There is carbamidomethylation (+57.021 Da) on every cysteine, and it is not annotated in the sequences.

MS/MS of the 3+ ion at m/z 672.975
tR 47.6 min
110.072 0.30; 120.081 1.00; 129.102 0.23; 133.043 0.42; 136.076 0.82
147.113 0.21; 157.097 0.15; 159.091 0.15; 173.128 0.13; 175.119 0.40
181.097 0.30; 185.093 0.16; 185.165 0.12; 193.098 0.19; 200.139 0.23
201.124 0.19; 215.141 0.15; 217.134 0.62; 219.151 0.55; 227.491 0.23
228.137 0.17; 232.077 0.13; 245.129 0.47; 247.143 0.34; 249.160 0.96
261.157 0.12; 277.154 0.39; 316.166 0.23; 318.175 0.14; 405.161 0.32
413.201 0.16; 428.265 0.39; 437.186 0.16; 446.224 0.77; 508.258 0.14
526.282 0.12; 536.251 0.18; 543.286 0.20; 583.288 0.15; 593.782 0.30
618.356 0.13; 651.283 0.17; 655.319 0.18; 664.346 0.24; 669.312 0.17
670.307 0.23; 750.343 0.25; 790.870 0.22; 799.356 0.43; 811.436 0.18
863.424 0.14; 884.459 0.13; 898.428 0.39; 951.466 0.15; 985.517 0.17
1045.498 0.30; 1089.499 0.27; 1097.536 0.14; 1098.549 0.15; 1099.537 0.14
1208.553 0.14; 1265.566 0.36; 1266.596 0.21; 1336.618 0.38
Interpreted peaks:
mz,ion
147.113,y1 +K
446.224,y4 +PSD
583.288,y5 +H
670.307,y6 +S
799.356,y7 +E
898.428,y8 +V
1045.498,y9 +F
1208.553,y10 +Y
1265.566,y11 +G
1336.618,y12 +A
790.870,y14 2+ +PF
277.154,b2 +IY
437.186,b3 +C
129.102,y1-H2O
249.160,a2
157.097,PS-CO internal
185.093,PS internal
217.134,PF-CO internal
219.151,FV-CO internal
245.129,PF internal
247.143,FV internal
316.166,PFA internal
405.161,CPF internal
536.251,PFAGY internal
110.072,imm H
120.081,imm F
133.043,imm C(cam)
136.076,imm Y
Interpretation: IYCPFAGYFVESHPSDK, near certain
PTMs: only the fixed ones; Elemental formula: C94H129N21O27S; Monoisotopic mass: 2015.9087 Da; Matched intensity: 62%; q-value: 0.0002; Taxon: Bos taurus; Residues the ladder does not order: I1-Y2, P4-F5, P14-D16

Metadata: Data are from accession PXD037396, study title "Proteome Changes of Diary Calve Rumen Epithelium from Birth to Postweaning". Organism: Bos taurus. Conditions of this sample: strain: Holstein; material: rumen epithelium. The peptides result from digestion with trypsin. Fragmentation: HCD; instrument: Q Exactive HF.